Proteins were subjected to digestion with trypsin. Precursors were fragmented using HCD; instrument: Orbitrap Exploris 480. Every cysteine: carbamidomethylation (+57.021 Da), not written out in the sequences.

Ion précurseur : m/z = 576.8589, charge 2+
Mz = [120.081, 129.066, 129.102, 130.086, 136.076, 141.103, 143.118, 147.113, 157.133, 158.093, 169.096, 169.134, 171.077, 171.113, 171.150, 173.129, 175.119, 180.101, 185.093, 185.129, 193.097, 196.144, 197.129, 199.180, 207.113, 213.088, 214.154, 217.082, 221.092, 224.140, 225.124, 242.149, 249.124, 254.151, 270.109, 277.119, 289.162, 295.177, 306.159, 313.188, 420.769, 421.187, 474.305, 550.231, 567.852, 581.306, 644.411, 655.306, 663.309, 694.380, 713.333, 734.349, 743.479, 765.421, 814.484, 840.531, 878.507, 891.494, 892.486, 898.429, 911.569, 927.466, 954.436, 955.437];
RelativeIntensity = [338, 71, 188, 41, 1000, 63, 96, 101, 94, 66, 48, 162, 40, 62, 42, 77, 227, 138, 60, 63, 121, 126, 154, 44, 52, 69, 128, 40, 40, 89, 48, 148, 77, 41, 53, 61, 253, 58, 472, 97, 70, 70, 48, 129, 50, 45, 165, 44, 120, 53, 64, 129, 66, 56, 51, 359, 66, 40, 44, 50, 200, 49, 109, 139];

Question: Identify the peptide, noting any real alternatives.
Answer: QLAPVGLVLSR [0.99]

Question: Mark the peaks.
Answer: 158.09 is y1-NH3; 175.12 is y1; 214.15 is a2; 224.14 is b2-H2O; 225.12 is b2-NH3; 242.15 is b2; 254.15 is int(PVG); 295.18 is b3-H2O; 313.19 is b3; 420.77 is y8^2; 474.31 is y4; 567.85 is p-H2O^2; 644.41 is y6; 743.48 is y7; 840.53 is y8; 911.57 is y9

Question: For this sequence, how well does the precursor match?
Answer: Calculated m/z: 576.8586; error: +0.5 ppm.

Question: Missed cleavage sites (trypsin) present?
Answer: Missed sites: 0.

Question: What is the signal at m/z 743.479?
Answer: At m/z 743.479: y7, corresponding to the last 7 residues (VGLVLSR), charge 1+.

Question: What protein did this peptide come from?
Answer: Transcriptional regulator, LuxR family (Rmet_1152, Q1LP88), residues 11 to 21.